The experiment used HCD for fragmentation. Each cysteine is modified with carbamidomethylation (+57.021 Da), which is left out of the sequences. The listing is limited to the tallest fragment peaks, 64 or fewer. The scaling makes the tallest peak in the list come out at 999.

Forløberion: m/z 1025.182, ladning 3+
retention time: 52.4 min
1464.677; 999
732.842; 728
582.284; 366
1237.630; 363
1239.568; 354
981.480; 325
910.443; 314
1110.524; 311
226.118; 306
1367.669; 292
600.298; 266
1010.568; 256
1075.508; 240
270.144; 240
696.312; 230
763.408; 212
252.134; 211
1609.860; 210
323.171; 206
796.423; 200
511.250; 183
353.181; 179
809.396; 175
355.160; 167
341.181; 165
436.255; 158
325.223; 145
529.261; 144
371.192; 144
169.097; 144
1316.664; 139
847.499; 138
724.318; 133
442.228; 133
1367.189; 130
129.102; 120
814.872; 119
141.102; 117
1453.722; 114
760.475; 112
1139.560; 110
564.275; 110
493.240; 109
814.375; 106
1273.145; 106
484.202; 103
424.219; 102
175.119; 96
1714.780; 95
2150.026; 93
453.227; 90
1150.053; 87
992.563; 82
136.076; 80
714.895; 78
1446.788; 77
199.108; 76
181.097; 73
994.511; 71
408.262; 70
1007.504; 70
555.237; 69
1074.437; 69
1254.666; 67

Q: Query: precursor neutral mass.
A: 3072.524 Da; that is (m/z − 1.00728) times 3.

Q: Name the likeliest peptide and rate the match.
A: APTATSAPVKPGPALSYPQEEATLNEMFR (99%)

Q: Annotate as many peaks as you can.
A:
y12 1464.677
y12++ 732.842
b7-H2O 582.284
y22++ 1237.630
y10 1239.568
y8 981.480
y7 910.443
y9 1110.524
internal PQ 226.118
b27-H2O++ 1367.669
b7 600.298
y19++ 1075.508
b3 270.144
y5 696.312
b3-H2O 252.134
b17 1609.860
b4-H2O 323.171
b9 796.423
b6-H2O 511.250
y6 809.396
internal PQE 355.160
b4 341.181
internal PGPAL 436.255
internal PVK 325.223
b6 529.261
internal PTAT 371.192
b2 169.097
y24++ 1316.664
b5 442.228
y25++ 1367.189
y13++ isotope 814.872
a2 141.102
y20++ 1139.560
y13++ 814.375
y23++ 1273.145
internal PQEE 484.202
b5-H2O 424.219
y1 175.119
y14 1714.780
y19 2150.026
y3 453.227
immonium Y 136.076
b16-H2O++ 714.895
b16 1446.788
internal PT 199.108
internal PT-H2O 181.097
internal PQEEA 555.237

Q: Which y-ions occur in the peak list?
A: y1, y3, y5, y6, y7, y8, y9, y10, y12, y13, y14, y19, y20, y22, y23, y24 and y25.

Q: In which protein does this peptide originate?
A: Dickkopf-related protein 3 (DKK3, Q9UBP4), residues 24 to 52.

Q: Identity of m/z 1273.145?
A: m/z 1273.145, ion y23++, the last 23 residues (APVKPGPALSYPQEEATLNEMFR), charge 2+.

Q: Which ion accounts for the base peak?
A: The peak at m/z 1464.677 is y12: the last 12 residues (PQEEATLNEMFR), charge 1+.